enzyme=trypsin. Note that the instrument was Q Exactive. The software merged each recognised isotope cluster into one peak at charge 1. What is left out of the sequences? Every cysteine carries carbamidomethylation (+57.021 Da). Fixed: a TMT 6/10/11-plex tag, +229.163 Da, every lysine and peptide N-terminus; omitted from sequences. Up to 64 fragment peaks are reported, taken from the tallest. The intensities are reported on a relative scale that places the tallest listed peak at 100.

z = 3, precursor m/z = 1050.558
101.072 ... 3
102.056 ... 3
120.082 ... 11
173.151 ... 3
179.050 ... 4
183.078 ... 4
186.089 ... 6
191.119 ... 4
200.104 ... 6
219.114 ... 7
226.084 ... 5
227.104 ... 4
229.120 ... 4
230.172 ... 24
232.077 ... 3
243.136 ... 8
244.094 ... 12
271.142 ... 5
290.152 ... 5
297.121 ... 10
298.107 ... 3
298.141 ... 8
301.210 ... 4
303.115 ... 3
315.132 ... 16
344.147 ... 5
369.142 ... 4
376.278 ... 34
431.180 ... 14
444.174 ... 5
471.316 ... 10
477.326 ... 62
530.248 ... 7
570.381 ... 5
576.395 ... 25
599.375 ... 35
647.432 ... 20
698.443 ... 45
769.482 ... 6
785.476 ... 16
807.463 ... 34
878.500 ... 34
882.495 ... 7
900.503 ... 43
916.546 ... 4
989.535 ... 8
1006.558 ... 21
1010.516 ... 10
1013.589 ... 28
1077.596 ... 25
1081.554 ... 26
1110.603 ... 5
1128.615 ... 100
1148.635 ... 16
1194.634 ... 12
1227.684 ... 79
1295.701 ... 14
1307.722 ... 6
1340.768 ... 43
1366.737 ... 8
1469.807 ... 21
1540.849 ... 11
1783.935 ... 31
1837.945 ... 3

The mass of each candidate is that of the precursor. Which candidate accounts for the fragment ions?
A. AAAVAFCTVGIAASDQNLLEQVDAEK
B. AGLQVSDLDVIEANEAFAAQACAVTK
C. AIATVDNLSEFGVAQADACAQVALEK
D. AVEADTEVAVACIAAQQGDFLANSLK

The peptide is AGLQVSDLDVIEANEAFAAQACAVTK (B). Number of matched b and y ions: 2 for A, 24 for B, 2 for C and 3 for D.

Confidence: 0.99
Peak labels: 101.072: imm. Q | 102.056: imm. E | 120.082: imm. F | 186.089: AN internal | 191.119: AF-CO internal | 200.104: AQ internal | 219.114: AF internal | 226.084: NE-H2O internal | 229.120: DL internal | 230.172: cleaved tag | 232.077: AC internal | 243.136: IE internal | 244.094: NE internal | 271.142: AAQ internal | 290.152: AFA internal | 297.121: EAN-H2O internal | 301.210: b1 | 303.115: ACA internal | 315.132: EAN internal | 344.147: DLD internal | 376.278: y1 | 431.180: SDLD internal | 444.174: EANE internal | 471.316: b3 | 477.326: y2 | 576.395: y3 | 599.375: b4 | 647.432: y4 | 698.443: b5 | 785.476: b6 | 807.463: y5 | 878.500: y6 | 882.495: b7-H2O | 900.503: b7 | 989.535: y7-NH3 | 1006.558: y7 | 1013.589: b8 | 1077.596: y8 | 1110.603: b9-H2O | 1128.615: b9 | 1148.635: y9 | 1227.684: b10 | 1295.701: y10 | 1340.768: b11 | 1366.737: y11 | 1469.807: b12 | 1540.849: b13 | 1783.935: b15 | 1837.945: b16-NH3